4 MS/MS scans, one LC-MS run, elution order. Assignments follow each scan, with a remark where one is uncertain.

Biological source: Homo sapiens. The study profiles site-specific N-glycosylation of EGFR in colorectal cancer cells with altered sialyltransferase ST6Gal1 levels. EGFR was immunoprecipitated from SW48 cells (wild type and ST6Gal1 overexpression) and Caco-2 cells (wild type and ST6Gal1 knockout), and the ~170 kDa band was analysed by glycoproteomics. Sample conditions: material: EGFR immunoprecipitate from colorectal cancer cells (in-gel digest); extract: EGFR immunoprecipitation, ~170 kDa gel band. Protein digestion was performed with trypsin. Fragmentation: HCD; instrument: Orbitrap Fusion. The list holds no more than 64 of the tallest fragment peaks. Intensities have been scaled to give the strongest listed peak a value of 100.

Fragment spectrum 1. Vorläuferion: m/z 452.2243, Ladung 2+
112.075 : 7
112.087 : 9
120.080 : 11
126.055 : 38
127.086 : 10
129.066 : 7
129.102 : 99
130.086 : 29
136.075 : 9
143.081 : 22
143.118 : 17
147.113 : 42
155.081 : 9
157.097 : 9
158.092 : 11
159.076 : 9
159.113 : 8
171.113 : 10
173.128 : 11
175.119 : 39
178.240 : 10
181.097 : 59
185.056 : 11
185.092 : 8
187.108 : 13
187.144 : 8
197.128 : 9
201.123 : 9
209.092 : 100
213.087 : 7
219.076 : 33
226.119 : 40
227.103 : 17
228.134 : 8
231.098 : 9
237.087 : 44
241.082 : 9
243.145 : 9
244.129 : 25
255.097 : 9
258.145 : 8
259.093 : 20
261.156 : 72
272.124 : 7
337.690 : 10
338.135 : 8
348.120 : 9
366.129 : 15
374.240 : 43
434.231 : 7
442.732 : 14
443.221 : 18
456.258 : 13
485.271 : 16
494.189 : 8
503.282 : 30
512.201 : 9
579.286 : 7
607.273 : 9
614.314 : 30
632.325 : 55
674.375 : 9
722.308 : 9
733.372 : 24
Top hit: (ac)-QTEELNK - 0.90
Chemical formula: C37H62N10O16
Backbone bonds with an ion: 6 of 6
Precursor neutral mass: 902.434 Da
Interpreted peaks: y1-H2O = 129.102; y1-NH3 = 130.086; a1 = 143.081; y1 = 147.113; y2-H2O = 243.145; a2 = 244.129; b2-NH3 = 255.097; y2 = 261.156; b2 = 272.124; y3 = 374.240; parent-H2O 2+ = 443.221; y4-H2O = 485.271; y4 = 503.282; b4-H2O = 512.201; y5-H2O = 614.314; y5 = 632.325; y6 = 733.372

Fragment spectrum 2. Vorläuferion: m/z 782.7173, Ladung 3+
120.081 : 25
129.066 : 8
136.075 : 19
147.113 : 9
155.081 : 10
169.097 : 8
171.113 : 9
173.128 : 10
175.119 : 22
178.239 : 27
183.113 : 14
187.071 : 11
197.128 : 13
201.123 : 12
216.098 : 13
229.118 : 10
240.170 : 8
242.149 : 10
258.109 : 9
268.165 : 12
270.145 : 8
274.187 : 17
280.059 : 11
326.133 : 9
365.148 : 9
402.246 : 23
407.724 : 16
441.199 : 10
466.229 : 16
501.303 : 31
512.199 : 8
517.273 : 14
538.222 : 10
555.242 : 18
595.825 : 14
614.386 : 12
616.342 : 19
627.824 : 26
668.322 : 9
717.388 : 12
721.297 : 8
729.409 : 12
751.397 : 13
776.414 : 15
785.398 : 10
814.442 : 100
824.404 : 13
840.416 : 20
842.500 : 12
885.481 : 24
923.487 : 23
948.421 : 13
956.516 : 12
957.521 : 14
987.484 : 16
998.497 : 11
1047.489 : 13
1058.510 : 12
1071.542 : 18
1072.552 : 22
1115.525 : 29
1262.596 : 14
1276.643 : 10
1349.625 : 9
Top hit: C(triox)QLGDRLNVEVDAAPTVDLNR - 0.85 or something unlisted - 0.15
Chemical formula: C95H160N30O37S
Backbone bonds with an ion: 13 of 20
Precursor neutral mass: 2345.130 Da
Interpreted peaks: y1 = 175.119; int. DAA = 258.109; int. APT = 270.145; b2 = 280.059; a3 = 365.148; y3 = 402.246; y7 2+ = 407.724; y4 = 517.273; y5 = 616.342; y6 = 717.388; b6 = 721.297; y7 = 814.442; y8 = 885.481; b8 = 948.421; y9 = 956.516; y9 13C = 957.521; b9 = 1047.489; y10 = 1071.542; y10 13C = 1072.552

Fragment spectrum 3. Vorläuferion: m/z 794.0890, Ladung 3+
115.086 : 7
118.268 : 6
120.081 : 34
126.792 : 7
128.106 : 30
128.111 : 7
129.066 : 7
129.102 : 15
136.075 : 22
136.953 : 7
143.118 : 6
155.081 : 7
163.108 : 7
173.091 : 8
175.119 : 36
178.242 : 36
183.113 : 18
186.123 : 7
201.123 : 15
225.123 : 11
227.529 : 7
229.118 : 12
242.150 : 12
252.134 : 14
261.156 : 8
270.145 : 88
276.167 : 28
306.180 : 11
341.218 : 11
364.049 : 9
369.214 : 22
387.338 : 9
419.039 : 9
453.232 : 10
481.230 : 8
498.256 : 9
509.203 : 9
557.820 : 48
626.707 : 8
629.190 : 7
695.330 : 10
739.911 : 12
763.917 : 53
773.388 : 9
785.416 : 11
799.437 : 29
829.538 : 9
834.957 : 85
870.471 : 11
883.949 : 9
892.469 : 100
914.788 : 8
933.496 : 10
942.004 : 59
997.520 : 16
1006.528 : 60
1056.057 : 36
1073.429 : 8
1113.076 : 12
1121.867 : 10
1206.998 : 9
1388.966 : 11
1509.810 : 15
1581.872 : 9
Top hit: (ac)-LNVEVDAAPTVDLNRVLNETR - 0.55 or something unlisted - 0.45
Precursor neutral mass: 2379.245 Da
Interpreted peaks: a1 = 128.106; y1 = 175.119; int. TV-H2O = 183.113; int. TV = 201.123; int. VE = 229.118; a2 = 242.150; b2-H2O = 252.134; b2 = 270.145; y2 = 276.167; a3 = 341.218; b3 = 369.214; b4-NH3 = 481.230; b4 = 498.256; y9 2+ = 557.820; b6-NH3 = 695.330; y13 2+ = 763.917; y14 2+ = 799.437; y15 2+ = 834.957; y16-NH3 2+ = 883.949; y16 2+ = 892.469; y17-NH3 2+ = 933.496; y17 2+ = 942.004; y18-H2O 2+ = 997.520; y18 2+ = 1006.528; y19 2+ = 1056.057; y20 2+ = 1113.076; y13-NH3 = 1509.810

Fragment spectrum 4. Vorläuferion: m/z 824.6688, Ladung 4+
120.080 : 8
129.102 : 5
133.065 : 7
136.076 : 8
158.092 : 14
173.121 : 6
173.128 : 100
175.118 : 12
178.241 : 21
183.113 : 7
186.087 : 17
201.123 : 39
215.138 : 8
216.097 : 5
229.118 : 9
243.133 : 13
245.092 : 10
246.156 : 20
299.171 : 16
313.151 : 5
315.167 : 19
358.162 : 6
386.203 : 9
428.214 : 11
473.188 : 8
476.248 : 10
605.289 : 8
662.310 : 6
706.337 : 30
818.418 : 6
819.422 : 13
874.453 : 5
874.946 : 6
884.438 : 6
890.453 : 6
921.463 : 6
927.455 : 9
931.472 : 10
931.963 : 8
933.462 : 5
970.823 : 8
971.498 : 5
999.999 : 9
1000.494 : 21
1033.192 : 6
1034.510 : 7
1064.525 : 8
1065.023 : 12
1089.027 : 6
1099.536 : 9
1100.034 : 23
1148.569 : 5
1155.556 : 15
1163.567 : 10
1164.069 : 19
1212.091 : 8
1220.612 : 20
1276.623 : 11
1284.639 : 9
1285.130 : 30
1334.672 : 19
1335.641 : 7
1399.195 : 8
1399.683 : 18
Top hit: TVNALEVELQAQHN(deam)LRDSLENTLTETEAR - 0.70 or TVNALEVELQAQ(deam)HNLRDSLENTLTETEAR - 0.20
Precursor neutral mass: 3294.646 Da
Interpreted peaks, taking the likeliest candidate: y1-NH3 = 158.092; a2 = 173.128; y1 = 175.118; b2-H2O = 183.113; int. NA = 186.087; b2 = 201.123; int. TL = 215.138; int. NT = 216.097; int. EV = 229.118; int. LE = 243.133; y2 = 246.156; int. NAL = 299.171; b3 = 315.167; int. EVE = 358.162; b4 = 386.203; int. NALE = 428.214; y4 = 476.248; y5 = 605.289; y6 = 706.337; y7 = 819.422; y15 2+ = 874.453; y16 2+ = 931.963; y25 3+ = 970.823; y17 2+ = 1000.494; y9 = 1034.510; y18 2+ = 1064.525; y18 2+ 13C = 1065.023; y19 2+ = 1100.034; y20-NH3 2+ = 1155.556; y10 = 1163.567; y20 2+ = 1164.069; y21-NH3 2+ = 1212.091; y21 2+ = 1220.612; y11 = 1276.623; y22 2+ = 1285.130; y23 2+ = 1334.672; y24 2+ = 1399.195